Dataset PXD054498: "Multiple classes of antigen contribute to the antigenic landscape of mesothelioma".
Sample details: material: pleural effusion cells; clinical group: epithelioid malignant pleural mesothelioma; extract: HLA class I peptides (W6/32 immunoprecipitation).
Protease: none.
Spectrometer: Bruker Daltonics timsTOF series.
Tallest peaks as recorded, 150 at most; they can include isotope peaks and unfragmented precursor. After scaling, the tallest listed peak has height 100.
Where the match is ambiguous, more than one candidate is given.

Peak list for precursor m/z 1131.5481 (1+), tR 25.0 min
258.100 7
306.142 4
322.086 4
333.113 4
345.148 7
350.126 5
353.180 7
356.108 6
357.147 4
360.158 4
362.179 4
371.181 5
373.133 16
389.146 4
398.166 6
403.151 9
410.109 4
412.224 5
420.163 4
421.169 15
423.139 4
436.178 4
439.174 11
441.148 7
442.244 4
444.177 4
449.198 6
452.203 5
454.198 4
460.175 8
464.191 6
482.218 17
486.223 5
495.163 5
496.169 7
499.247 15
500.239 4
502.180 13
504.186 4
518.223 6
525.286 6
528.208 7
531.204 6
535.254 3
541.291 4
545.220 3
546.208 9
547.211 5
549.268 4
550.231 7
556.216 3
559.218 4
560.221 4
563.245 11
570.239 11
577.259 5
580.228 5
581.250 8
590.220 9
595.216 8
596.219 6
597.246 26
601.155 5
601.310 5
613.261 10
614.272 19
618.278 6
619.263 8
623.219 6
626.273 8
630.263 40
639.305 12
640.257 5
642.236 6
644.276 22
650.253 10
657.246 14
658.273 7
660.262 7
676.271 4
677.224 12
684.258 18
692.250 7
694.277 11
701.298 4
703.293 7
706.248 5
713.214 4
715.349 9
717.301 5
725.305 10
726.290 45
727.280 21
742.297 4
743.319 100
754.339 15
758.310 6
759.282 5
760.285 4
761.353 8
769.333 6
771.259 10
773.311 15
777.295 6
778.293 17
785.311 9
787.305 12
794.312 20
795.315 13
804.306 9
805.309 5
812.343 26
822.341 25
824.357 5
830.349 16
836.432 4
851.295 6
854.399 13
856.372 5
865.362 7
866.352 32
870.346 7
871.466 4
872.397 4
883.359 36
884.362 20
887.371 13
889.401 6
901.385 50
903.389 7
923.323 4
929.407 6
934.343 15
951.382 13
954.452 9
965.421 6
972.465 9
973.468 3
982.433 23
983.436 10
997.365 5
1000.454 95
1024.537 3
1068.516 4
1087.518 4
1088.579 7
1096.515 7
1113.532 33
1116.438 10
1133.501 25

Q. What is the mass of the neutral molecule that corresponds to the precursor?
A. It is 1130.541 Da, since (m/z − 1.00728) × 1 gives that value.

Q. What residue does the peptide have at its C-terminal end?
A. Leucine or isoleucine, L/I.

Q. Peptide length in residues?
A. It has 10 residues.

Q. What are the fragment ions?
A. 761.353 = y7, 499.247 = b4, 614.272 = b5 +D, 743.319 = b6 +E, 830.349 = b7 +S, 901.385 = b8 +A, 1000.454 = b9 +V, 597.246 = b5-NH3, 725.305 = b6-H2O, 726.290 = b6-NH3, 812.343 = b7-H2O, 883.359 = b8-H2O, 982.433 = b9-H2O, 972.465 = a9, 1113.532 = precursor-H2O, 373.133 = int QDE, 486.223 = int EIQD, 884.362 = b8-H2O M+1, 973.468 = a9 M+1, 983.436 = b9-H2O M+1

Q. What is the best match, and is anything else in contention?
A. QEIQDESAVL
Est. probability: 0.99
Competing matches: -
Probable co-eluting peptide: FSDVNMQEY (1+, m/z 1132.45): 439.174 = y3, 449.198 = b4, 563.245 = b5, 684.258 = y5, 694.277 = b6, 822.341 = b7, 951.382 = b8